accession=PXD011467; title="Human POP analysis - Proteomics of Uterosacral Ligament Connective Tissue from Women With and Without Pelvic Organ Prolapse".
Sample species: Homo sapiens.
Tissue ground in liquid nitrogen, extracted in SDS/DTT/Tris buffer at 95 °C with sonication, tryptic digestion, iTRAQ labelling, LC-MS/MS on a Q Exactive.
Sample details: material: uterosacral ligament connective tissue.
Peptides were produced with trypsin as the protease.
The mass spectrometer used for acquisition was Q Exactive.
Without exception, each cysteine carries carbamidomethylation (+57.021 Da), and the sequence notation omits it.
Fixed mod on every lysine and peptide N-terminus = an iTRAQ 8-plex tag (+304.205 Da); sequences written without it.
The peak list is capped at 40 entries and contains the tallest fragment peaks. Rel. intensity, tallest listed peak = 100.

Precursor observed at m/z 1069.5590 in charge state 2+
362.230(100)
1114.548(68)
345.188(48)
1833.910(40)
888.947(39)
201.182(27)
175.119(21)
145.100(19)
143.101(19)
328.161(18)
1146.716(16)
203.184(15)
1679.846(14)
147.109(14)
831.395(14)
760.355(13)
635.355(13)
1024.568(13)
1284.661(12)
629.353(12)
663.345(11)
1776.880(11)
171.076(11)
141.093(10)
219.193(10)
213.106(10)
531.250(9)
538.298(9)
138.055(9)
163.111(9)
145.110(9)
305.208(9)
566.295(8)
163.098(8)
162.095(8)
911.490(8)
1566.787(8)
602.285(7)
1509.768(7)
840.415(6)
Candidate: GPP[+15.9949]GPQGLP[+15.9949]GLAGTAGEP[+15.9949]GR 75%
Fragment matches: y1+ +R (175.119) | y3+ +P[+15.9949]G (345.188) | y5+ +GE (531.250) | y6+ +A (602.285) | y8+ +GT (760.355) | y9+ +A (831.395) | y12+ +P[+15.9949]GL (1114.548) | y14+ +GL (1284.661) | y16+ +PQ (1509.768) | y17+ +G (1566.787) | y18+ +P[+15.9949] (1679.846) | y18++ (840.415) | y19+ +P (1776.880) | y19++ (888.947) | b1+ +G (362.230) | b4+ +PP[+15.9949]G (629.353) | b7+ +PQG (911.490) | b8+ +L (1024.568) | y3-NH3+ (328.161) | internal P[+15.9949]G (171.076) | internal P[+15.9949]GPQGL (566.295)